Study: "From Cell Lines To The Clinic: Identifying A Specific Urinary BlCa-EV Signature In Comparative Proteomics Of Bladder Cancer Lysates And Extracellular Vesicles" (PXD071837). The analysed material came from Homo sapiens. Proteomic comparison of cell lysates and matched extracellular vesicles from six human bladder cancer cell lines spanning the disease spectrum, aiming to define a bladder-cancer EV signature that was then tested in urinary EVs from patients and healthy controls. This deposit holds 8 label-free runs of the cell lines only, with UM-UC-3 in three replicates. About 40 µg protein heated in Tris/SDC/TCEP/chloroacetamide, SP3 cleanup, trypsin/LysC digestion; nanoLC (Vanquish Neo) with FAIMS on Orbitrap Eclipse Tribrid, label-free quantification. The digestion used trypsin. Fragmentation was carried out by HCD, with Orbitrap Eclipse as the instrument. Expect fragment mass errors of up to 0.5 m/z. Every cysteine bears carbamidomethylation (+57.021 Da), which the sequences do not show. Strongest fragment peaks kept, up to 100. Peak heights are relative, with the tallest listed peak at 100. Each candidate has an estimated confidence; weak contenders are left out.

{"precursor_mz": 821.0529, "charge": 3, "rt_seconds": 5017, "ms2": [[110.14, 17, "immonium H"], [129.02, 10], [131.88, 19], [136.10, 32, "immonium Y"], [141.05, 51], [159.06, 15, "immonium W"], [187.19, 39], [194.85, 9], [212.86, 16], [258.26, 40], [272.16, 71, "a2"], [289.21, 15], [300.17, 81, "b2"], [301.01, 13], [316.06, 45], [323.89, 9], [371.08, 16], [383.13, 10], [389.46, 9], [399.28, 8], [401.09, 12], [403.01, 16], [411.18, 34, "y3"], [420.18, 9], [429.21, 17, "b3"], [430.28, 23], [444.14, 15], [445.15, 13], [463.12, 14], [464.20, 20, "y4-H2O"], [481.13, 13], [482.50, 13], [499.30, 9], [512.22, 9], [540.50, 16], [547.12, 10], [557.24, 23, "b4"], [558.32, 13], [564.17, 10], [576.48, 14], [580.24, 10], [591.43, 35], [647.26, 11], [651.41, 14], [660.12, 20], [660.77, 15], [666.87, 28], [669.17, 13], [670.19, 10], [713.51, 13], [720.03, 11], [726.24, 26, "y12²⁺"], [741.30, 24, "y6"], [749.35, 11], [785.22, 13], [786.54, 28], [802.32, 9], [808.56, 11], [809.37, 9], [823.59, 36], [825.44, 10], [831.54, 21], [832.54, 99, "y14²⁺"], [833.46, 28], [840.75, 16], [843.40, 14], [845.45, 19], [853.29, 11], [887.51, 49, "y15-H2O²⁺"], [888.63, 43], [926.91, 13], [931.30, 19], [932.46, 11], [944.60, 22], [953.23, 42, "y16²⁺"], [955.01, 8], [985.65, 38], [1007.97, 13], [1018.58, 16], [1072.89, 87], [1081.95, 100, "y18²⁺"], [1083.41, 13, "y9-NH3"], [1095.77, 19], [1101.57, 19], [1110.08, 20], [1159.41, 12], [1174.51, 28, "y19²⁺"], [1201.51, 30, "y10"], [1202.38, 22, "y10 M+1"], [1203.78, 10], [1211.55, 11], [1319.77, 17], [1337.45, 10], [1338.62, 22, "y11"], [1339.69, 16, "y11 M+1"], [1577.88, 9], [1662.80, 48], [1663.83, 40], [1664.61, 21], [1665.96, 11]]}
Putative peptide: IWEQIQPDLHTN[Deamidated]DECVATYK
P(correct): 0.98
Precursor error: +4.1 ppm | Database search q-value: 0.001 | From protein: Aminoacyl tRNA synthase complex-interacting multifunctional protein 1 (AIMP1, Q12904) | Position in protein: 270-289 | Precursor neutral mass: 2460.137 Da | Order taken from the database: I5-Q6, P7-D8, T11-E14, C15-A17, T18-K20